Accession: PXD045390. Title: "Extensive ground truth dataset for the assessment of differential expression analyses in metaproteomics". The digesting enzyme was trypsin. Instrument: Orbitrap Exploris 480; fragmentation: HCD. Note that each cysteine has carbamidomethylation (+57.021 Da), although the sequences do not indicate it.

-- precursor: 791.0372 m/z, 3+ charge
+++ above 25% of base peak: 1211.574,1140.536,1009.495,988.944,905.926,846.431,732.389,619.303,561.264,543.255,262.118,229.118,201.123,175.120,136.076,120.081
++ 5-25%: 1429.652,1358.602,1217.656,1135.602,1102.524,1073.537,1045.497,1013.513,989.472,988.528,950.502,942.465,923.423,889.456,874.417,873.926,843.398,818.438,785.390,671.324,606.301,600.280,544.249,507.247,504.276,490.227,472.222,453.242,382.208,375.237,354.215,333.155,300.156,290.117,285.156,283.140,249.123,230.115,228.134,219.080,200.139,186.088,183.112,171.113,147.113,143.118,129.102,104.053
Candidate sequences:
1. EVFNAPGAGVAM(+15.99)AMYNLDESIR, probability 99%
PTMs: oxidation on M12 | Elemental formula: C102H159N27O34S2 | Precursor mass error: -3.6 ppm | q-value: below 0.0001 | Order taken from the database: E1-V2, F3-N4, P6-G9, S20-I21
Peaks accounted for: 104.053 = imm M, 120.081 = imm F, 136.076 = imm Y, 143.118 = int. VA-CO, 171.113 = int. VA, 175.120 = y1+, 186.088 = int. NA, 200.139 = int. NL-CO, 201.123 = a2+, 219.080 = int. AM(+15.99), 228.134 = int. NL, 229.118 = b2+, 262.118 = int. FN, 283.140 = int. NAP, 285.156 = int. GAGV, 290.117 = int. AM(+15.99)A, 333.155 = int. FNA, 375.237 = y3+, 382.208 = int. PGAGV, 453.242 = int. PGAGVA, 472.222 = b4-H2O+, 490.227 = b4+, 504.276 = y4+, 543.255 = b5-H2O+, 544.249 = b5-NH3+, 561.264 = b5+, 606.301 = y10++, 619.303 = y5+, 732.389 = y6+, 843.398 = b9+, 846.431 = y7+, 873.926 = y17-CH4SO++, 905.926 = y17++, 942.465 = b10+, 989.472 = y19-H2O++, 1009.495 = y8+, 1013.513 = b11+, 1140.536 = y9+, 1211.574 = y10+, 1358.602 = y11+, 1429.652 = y12+